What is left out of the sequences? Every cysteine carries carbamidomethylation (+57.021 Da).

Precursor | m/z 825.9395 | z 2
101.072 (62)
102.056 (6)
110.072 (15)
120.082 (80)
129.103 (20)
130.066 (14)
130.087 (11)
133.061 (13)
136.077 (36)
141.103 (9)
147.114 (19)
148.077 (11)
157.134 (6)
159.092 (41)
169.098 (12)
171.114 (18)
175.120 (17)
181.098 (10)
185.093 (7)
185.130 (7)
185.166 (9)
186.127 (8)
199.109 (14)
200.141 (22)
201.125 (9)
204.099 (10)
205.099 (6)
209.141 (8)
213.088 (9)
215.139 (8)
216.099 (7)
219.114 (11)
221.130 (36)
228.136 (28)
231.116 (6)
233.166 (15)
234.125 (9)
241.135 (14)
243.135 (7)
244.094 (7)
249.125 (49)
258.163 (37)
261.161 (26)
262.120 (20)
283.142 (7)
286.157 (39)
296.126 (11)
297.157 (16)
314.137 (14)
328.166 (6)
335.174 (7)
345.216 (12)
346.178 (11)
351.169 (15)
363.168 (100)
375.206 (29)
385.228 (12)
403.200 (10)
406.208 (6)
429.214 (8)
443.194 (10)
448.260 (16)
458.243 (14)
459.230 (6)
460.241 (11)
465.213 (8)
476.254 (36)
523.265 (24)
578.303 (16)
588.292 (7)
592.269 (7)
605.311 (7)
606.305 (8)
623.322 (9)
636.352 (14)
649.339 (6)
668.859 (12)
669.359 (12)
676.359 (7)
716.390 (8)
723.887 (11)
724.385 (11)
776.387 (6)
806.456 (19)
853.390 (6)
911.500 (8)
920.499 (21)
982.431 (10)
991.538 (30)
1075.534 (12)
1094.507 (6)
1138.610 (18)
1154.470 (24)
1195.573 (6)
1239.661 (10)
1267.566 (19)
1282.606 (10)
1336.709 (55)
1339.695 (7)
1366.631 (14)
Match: VSQPTFANGLIGGFSR
Posterior probability: 99%
Calculated mass: 1649.8526 Da | Precursor mass error: +7.2 ppm | Intensity explained: 32% | Bonds covered: 9 of 15 | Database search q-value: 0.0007 | Protein match: Mitochondrial thiamine pyrophosphate carrier 1 (MIR1, Q5AP79) | Protein positions: 144-159 | Organism: Candida albicans | Neutral mass: 1649.864 Da
Assigned peaks: 101.072 = imm Q, 120.082 = imm F, 169.098 = b2-H2O, 175.120 = y1, 228.136 = int(IGG), 262.120 = int(GGF), 297.157 = b3-H2O, 328.166 = int(PTF-H2O), 346.178 = int(PTF), 375.206 = int(IGGF), 523.265 = y5, 636.352 = y6, 668.859 = y13²⁺, 669.359 = y13²⁺ 13C, 723.887 = y14-H2O²⁺, 724.385 = y14-NH3²⁺, 806.456 = y8, 920.499 = y9, 991.538 = y10, 1138.610 = y11, 1239.661 = y12, 1336.709 = y13

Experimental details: Sample from Candida albicans. Sample conditions: material: isolated mitochondria; extract: FASP trypsin digest. Proteolytic enzyme: trypsin. Acquisition details: instrument LTQ Orbitrap Elite, fragmentation HCD.